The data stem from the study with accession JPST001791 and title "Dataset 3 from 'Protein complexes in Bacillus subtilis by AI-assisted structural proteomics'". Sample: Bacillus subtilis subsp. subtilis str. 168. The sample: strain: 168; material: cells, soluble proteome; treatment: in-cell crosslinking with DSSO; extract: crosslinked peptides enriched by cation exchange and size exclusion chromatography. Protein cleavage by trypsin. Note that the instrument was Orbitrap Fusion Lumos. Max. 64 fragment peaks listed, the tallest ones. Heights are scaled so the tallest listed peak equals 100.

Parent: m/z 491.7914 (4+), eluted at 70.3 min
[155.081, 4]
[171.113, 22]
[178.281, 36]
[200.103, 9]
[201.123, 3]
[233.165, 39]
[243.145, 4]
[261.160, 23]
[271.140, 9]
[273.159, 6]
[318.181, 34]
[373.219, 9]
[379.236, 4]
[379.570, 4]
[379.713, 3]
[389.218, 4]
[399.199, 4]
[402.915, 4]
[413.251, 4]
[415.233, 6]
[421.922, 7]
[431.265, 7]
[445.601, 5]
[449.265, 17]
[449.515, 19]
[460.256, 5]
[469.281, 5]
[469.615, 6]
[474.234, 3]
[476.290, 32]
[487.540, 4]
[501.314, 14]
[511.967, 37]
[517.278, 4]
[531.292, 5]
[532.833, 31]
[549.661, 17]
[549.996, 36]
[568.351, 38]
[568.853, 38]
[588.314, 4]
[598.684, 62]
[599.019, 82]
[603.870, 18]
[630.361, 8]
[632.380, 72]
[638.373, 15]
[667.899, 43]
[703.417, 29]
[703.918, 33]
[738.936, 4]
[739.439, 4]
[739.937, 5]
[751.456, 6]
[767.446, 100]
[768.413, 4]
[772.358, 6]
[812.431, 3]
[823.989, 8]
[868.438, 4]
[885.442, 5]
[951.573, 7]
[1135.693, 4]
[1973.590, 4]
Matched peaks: 767.446 = y16 2+; 599.019 = y18 3+ isotope; 632.380 = y12 2+; 598.684 = y18 3+; 667.899 = y13 2+; 233.165 = IF-CO internal; 568.853 = y10 2+ isotope; 568.351 = y10 2+; 511.967 = y16 3+; 318.181 = b3; 703.918 = y14 2+ isotope; 476.290 = y8 2+; 532.833 = y9 2+; 703.417 = y14 2+; 261.160 = IF internal; 171.113 = b2; 449.515 = y18 4+ isotope; 603.870 = y11 2+; 549.661 = y17 3+; 449.265 = y18 4+; 638.373 = y5; 501.314 = y4; 200.103 = GAA internal; 373.219 = y3; 271.140 = GAAA internal; 630.361 = b7; 823.989 = y17 2+; 951.573 = y8; 421.922 = y12 3+; 431.265 = b4; 751.456 = y6; 469.615 = y14 3+ isotope; 445.601 = y13 3+; 739.937 = y15 2+ 2nd isotope; 469.281 = y14 3+; 739.439 = y15 2+ isotope; 487.540 = precursor-NH3 4+; 738.936 = y15 2+; 402.915 = y11 3+; 379.570 = y10 3+ isotope; 389.218 = FLGA internal; 379.236 = y10 3+; 1135.693 = y10; 413.251 = b4-H2O; 201.123 = LS internal
Best hit: GIFLGAAAGAALSLLHKPTR
P(correct): 99%
Modifications: none
Formula: C90H150N26O23
Monoisotopic mass: 1963.1367 Da
Matched intensity: 86%
Bond coverage: 15 of 19
Neutral mass: 1963.136 Da